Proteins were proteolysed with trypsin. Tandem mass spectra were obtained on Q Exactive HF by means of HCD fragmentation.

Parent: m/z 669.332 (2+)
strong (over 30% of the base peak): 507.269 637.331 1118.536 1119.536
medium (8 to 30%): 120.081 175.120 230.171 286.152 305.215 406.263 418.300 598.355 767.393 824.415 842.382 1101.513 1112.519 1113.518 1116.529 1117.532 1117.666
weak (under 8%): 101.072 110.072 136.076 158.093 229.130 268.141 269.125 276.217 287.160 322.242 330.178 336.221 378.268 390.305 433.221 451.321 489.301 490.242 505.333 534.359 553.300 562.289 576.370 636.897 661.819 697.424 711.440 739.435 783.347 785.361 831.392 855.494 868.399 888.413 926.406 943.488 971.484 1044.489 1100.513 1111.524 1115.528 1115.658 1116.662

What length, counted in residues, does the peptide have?
8 amino acid residues.

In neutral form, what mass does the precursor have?
The neutral mass is 1336.649 Da, from (m/z − 1.00728) × 2.

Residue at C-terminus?
R, that is, arginine.

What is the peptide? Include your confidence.
[TMTpro]-TM[Oxidation]YDGFQR [near certain, 99%]

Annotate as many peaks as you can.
[(101.072, "Imm-Q"), (120.081, "Imm-F"), (136.076, "Imm-Y"), (158.093, "y1-17"), (175.120, "y1"), (286.152, "y2-17"), (305.215, "whole tag"), (378.268, "a1"), (406.263, "b1"), (433.221, "y3-17"), (489.301, "b2-64"), (490.242, "y4-17"), (507.269, "y4"), (553.300, "b2"), (637.331, "prec-64^2"), (767.393, "b4-64"), (785.361, "y6"), (824.415, "b5-64"), (831.392, "b4"), (868.399, "y7-64"), (888.413, "b5"), (971.484, "b6-64")]

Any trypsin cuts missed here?
No.